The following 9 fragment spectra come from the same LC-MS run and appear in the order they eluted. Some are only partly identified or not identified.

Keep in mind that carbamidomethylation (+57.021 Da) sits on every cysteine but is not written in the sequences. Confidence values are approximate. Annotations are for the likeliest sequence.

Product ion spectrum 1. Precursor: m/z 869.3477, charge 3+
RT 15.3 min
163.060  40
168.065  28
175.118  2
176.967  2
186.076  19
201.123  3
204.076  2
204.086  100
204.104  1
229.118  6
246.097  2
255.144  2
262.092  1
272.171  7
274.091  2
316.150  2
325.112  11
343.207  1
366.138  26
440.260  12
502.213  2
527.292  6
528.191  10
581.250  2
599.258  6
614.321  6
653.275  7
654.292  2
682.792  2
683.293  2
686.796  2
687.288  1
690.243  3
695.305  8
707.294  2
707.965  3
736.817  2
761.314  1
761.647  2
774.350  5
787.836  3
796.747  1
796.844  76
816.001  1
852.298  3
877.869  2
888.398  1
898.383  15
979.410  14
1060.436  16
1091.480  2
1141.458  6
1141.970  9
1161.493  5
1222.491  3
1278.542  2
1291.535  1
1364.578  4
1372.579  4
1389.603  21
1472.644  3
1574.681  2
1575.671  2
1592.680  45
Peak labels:
y1 +R	175.118
y2 +P	272.171
y3 +A	343.207
y4 +P	440.260
y5 +S	527.292
y6 +S	614.321
y7 +C	774.350
y8 +N	888.398
y11 +SGE	1161.493
y11²⁺	581.250
b2 +VE	229.118
b3 +S	316.150
b5 +GE	502.213
y2-NH3	255.144
a2	201.123
ox HexNAc-2H2O	168.065
ox HexNAc-H2O	186.076
ox HexNAc	204.086
ox HexHexNAc	366.138
ox Hex2HexNAc	528.191
Y2³⁺	599.258
Y3³⁺	653.275
Y0²⁺	695.305
Y4³⁺	707.294
Y5³⁺	761.314
Y1²⁺	796.844
Y2²⁺	898.383
Y3²⁺	979.410
Y4²⁺	1060.436
Y5²⁺	1141.458
Y0	1389.603
Y1	1592.680
Y5³⁺ M+1	761.647
Potential peptides:
1. VESGEN[Glycan:HexNAc2Hex5]CSSPAPR [good, 90%]
Precursor neutral mass: 2605.021 Da; Order not shown by the fragments: V1-E2, G4-E5

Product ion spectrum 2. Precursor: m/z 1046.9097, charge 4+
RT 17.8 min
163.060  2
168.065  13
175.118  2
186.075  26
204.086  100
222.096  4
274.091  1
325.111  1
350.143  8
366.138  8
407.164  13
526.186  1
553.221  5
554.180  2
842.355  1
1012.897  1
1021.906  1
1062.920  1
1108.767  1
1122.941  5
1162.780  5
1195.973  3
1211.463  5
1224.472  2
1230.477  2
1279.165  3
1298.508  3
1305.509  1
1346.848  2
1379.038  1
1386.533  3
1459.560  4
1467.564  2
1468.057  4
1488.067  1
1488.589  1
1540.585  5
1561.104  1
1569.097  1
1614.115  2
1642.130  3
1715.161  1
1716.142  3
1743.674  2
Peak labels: none made
Potential peptides: not identified
Precursor neutral mass: 4183.610 Da

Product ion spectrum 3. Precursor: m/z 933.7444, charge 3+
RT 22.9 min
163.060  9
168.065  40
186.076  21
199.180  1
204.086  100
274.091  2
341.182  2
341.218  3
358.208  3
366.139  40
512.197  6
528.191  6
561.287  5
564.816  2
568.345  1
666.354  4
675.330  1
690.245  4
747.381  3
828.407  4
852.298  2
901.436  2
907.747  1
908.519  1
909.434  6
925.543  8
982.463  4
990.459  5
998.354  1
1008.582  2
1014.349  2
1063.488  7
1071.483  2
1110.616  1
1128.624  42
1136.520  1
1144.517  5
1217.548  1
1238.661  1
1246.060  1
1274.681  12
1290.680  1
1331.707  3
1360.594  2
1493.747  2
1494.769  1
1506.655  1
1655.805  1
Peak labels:
y3 +PNK	358.208
b3 +LLN	341.218
b5 +IN	568.345
y3-NH3	341.182
a2	199.180
ox HexNAc-2H2O	168.065
ox HexNAc-H2O	186.076
ox HexNAc	204.086
ox HexHexNAc	366.139
ox HexHexNAcFuc	512.197
ox Hex2HexNAc	528.191
Y1²⁺	564.816
Y2²⁺	666.354
Y3²⁺	747.381
Y4²⁺	828.407
Y5²⁺	909.434
Y0	925.543
Y1	1128.624
Y1+Fuc	1274.681
Y2	1331.707
Y3	1493.747
Y4	1655.805
Potential peptides:
1. LLNINPNK, glycosylated (about 1874 Da of glycan, composition uncertain) [good, 90%]
Precursor neutral mass: 2798.211 Da

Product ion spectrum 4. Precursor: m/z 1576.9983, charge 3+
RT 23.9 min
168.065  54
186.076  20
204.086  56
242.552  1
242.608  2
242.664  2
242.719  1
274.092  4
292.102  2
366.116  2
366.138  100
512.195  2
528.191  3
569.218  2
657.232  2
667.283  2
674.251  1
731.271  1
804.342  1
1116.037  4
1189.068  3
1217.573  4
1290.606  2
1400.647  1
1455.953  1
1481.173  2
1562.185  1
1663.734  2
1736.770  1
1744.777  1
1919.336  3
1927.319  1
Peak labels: none made
Potential peptides: no confident match
Precursor neutral mass: 4727.973 Da

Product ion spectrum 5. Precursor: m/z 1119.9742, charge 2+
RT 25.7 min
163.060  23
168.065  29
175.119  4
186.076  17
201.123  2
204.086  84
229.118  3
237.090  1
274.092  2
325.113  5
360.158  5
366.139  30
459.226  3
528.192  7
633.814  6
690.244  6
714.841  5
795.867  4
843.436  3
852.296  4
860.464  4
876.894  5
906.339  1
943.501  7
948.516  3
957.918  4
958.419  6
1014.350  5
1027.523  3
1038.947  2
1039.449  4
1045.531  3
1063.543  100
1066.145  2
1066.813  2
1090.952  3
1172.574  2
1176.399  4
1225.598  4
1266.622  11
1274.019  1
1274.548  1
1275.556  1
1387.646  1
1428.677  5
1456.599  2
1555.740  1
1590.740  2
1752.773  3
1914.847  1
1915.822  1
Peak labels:
y1 +R	175.119
b2 +DL	229.118
b3 +M	360.158
b4 +V	459.226
a2	201.123
ox HexNAc-2H2O	168.065
ox HexNAc-H2O	186.076
ox HexNAc	204.086
ox HexHexNAc	366.139
ox Hex2HexNAc	528.192
Y2²⁺	633.814
Y3²⁺	714.841
Y4²⁺	795.867
Y0	860.464
Y5²⁺	876.894
Y1	1063.543
Y2	1266.622
Y3	1428.677
Y4	1590.740
Y5	1752.773
Potential peptides:
1. DLMVIN[Glycan:HexNAc2Hex6]R [good, 90%]
Precursor neutral mass: 2237.934 Da; Order not shown by the fragments: D1-L2, I5-N6

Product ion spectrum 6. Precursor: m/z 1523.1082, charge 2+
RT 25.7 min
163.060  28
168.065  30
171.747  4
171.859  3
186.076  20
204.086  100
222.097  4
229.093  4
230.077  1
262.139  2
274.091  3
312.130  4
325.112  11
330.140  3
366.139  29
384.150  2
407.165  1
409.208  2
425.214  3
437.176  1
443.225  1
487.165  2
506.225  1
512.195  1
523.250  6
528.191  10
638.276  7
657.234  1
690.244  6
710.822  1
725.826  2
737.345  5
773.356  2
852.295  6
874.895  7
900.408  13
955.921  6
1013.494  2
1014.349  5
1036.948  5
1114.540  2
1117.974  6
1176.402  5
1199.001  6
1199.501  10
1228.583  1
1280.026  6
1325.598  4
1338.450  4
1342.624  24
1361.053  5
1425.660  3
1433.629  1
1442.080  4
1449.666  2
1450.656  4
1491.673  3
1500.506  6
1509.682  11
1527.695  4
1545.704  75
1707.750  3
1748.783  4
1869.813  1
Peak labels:
y2 +DK	262.139
y3 +F	409.208
y4 +N	523.250
y5 +D	638.276
y6 +V	737.345
y7 +Y	900.408
y8 +I	1013.494
y9 +T	1114.540
y10 +N	1228.583
b2 +NN	229.093
b3 +T	330.140
b4 +I	443.225
y4-NH3	506.225
b3-H2O	312.130
b4-H2O	425.214
ox HexNAc-2H2O	168.065
ox HexNAc-H2O	186.076
ox HexNAc	204.086
ox HexHexNAc	366.139
ox Hex2HexNAc	528.191
Y1²⁺	773.356
Y2²⁺	874.895
Y3²⁺	955.921
Y4²⁺	1036.948
Y5²⁺	1117.974
Y0	1342.624
Y1	1545.704
Y2	1748.783
int(DN)	230.077
Potential peptides:
1. NNTIYVDNFDK with an N-glycan of about 1703 Da, composition not settled [good, 90%]
Precursor neutral mass: 3044.202 Da

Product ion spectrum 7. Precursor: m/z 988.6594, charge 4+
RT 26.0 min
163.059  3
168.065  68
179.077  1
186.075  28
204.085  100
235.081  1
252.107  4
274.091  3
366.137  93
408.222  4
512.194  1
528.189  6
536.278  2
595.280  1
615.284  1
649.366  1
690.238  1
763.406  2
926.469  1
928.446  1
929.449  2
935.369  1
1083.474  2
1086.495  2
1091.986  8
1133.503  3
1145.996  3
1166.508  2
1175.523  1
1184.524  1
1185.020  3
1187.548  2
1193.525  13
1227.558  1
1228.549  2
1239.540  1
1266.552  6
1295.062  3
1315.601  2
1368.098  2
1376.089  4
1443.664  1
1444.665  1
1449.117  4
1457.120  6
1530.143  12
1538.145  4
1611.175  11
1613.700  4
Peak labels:
y4	408.222
y5 +Q	536.278
y6 +L	649.366
y7 +N	763.406
y8 +Y	926.469
y9 +C	1086.495
y10 +T	1187.548
y11 +Q	1315.601
y12 +Q	1443.664
b2 +NH	252.107
b2-NH3	235.081
ox HexNAc-2H2O	168.065
ox HexNAc-H2O	186.075
ox HexNAc	204.085
ox HexHexNAc	366.137
ox HexHexNAcFuc	512.194
ox Hex2HexNAc	528.189
Y0²⁺	1091.986
Y1²⁺	1193.525
Y1+Fuc²⁺	1266.552
Y2²⁺	1295.062
Y2+Fuc²⁺	1368.098
Y3²⁺	1376.089
Y4²⁺	1457.120
Y5²⁺	1538.145
y12 M+1	1444.665
Potential peptides:
1. N[Glycan:HexNAc4Hex5Fuc1]HTCNLQQTCYNLQGGFK [good, 90%]
Precursor neutral mass: 3950.608 Da; Order not shown by the fragments: N1-H2, T3-L6, G15-K18

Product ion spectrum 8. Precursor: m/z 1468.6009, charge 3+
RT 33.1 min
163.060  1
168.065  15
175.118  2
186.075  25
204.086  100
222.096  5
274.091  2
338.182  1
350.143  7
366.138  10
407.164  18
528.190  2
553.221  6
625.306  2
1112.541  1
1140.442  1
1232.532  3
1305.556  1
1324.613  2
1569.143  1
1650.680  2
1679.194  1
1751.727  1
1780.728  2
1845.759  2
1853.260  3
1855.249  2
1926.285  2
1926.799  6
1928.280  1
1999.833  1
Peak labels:
y1 +R	175.118
y2 +Y	338.182
y4 +TW	625.306
b10	1140.442
ox HexNAc-2H2O	168.065
ox HexNAc-H2O	186.075
ox HexNAc	204.086
ox HexHexNAc	366.138
ox Hex2HexNAc	528.190
Y1²⁺	1232.532
Y1+Fuc²⁺	1305.556
Potential peptides:
1. LGDCISEDSYPDGNITWYR, glycosylated (about 2143 Da of glycan, composition uncertain) [good, 90%]
Precursor neutral mass: 4402.781 Da

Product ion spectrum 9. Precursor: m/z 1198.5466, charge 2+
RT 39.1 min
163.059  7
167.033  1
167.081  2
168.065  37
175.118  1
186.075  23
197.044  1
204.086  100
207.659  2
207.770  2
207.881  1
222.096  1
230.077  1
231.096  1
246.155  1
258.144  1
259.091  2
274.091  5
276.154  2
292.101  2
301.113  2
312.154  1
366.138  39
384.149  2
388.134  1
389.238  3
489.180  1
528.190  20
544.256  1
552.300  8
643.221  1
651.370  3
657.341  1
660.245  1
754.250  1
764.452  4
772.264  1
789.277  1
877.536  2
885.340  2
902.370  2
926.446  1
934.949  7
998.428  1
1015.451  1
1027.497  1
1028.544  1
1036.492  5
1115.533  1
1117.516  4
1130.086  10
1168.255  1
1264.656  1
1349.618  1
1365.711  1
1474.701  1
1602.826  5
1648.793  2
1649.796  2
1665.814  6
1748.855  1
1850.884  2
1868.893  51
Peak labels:
y2 +EK	276.154
y3 +L	389.238
y4 +Y	552.300
y5 +V	651.370
y6 +L	764.452
y7 +I	877.536
y10 +EEE	1264.656
y11 +T	1365.711
b2 +DN	230.077
b3 +A	301.113
b6 +TEE	660.245
b8 +EI	902.370
b9 +L	1015.451
y2-H2O	258.144
b4-H2O	384.149
b6-NH3	643.221
b7-NH3	772.264
b8-NH3	885.340
b9-NH3	998.428
ox HexNAc-2H2O	168.065
ox HexNAc-H2O	186.075
ox HexNAc	204.086
ox HexHexNAc	366.138
ox Hex2HexNAc	528.190
Y1²⁺	934.949
Y2²⁺	1036.492
Y3²⁺	1117.516
Y0	1665.814
Y1	1868.893
int(TE)	231.096
int(EE)	259.091
int(EEE)	388.134
int(TEEE)	489.180
Potential peptides:
1. DNATEEEILVYLEK plus an N-glycan near 730 Da; its composition is open [good, 90%]
Precursor neutral mass: 2395.079 Da

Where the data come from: Proteolysis: trypsin. The technique used to fragment the peptides was HCD.